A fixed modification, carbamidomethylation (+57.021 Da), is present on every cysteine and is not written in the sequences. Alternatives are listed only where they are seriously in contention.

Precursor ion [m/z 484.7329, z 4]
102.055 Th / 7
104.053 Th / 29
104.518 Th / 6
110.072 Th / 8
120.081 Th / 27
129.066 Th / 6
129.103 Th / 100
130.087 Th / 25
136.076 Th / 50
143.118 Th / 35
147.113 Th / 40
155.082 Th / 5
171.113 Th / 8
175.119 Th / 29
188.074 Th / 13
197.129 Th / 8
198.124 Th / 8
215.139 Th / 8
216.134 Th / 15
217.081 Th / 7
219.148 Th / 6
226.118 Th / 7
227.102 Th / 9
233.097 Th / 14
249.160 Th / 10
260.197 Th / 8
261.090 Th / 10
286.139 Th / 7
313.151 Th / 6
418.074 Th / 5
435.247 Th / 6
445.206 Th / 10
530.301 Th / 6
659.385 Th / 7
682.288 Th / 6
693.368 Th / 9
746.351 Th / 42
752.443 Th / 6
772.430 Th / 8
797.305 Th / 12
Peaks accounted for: {"102.055": "imm(E)", "120.081": "imm(F)", "129.103": "y1-H2O", "130.087": "y1-NH3", "136.076": "imm(Y)", "147.113": "y1", "226.118": "b2-NH3", "313.151": "b3-NH3", "445.206": "b4", "746.351": "y11++"}
Proposed peptide: NKSDITDEQYREFYK
P(correct): 60%

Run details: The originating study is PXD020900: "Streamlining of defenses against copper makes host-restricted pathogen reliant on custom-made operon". The sample originates from Bordetella bronchiseptica. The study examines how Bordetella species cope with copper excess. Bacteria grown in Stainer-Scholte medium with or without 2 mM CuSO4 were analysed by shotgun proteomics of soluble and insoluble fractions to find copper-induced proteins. Sample conditions: material: cells; medium: Stainer-Scholte medium. Protein digestion was performed with trypsin. Recorded on Q Exactive.